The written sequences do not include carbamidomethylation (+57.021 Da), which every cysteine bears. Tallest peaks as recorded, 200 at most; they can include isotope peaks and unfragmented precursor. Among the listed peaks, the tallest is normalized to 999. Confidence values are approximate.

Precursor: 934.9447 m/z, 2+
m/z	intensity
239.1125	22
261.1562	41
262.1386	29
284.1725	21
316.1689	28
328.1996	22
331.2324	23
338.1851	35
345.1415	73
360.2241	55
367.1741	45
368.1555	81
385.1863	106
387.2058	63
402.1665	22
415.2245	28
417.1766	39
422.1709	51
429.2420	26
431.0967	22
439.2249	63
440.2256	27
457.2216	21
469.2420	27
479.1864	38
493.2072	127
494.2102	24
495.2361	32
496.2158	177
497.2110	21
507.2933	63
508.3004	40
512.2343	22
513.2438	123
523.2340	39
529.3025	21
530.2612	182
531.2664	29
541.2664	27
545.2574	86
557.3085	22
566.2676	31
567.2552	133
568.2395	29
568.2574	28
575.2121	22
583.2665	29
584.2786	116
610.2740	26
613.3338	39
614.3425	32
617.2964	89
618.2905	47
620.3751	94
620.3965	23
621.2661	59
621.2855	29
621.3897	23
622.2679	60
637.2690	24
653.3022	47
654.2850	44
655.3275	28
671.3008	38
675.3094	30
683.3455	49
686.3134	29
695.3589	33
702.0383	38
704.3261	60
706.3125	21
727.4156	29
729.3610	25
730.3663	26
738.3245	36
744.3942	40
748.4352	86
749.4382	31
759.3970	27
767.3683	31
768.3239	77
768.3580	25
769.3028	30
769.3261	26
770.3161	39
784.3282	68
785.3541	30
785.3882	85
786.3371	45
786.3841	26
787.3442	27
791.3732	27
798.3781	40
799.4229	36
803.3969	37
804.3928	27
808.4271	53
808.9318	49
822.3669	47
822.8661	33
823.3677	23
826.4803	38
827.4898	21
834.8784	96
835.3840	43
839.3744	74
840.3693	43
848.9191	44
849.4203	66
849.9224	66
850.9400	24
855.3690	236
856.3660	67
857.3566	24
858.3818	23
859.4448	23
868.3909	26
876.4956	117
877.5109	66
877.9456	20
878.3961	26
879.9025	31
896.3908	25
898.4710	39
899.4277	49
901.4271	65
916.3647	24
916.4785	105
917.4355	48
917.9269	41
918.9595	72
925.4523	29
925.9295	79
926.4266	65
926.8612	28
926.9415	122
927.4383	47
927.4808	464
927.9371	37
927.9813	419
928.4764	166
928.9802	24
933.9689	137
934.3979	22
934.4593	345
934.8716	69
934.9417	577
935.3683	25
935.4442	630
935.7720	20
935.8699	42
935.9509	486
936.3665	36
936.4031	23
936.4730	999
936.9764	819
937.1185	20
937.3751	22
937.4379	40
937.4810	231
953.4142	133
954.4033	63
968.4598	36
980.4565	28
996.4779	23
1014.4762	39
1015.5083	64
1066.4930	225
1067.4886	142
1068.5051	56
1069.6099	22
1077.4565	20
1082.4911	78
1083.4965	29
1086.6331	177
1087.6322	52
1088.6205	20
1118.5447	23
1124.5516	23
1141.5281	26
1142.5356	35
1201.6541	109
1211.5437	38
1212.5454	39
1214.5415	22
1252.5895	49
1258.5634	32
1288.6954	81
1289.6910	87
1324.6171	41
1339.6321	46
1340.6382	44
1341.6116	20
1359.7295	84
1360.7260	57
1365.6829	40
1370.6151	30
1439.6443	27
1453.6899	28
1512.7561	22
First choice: no reliable match
Observed mass: 1867.875 Da

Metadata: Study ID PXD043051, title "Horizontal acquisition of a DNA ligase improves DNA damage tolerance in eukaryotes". Sample: Adineta vaga. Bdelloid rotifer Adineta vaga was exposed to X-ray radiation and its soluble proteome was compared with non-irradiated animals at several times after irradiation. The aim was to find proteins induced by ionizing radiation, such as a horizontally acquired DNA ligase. Recorded for this sample: material: whole animal soluble protein extract. Digestion protease: trypsin. MS used: timsTOF Pro.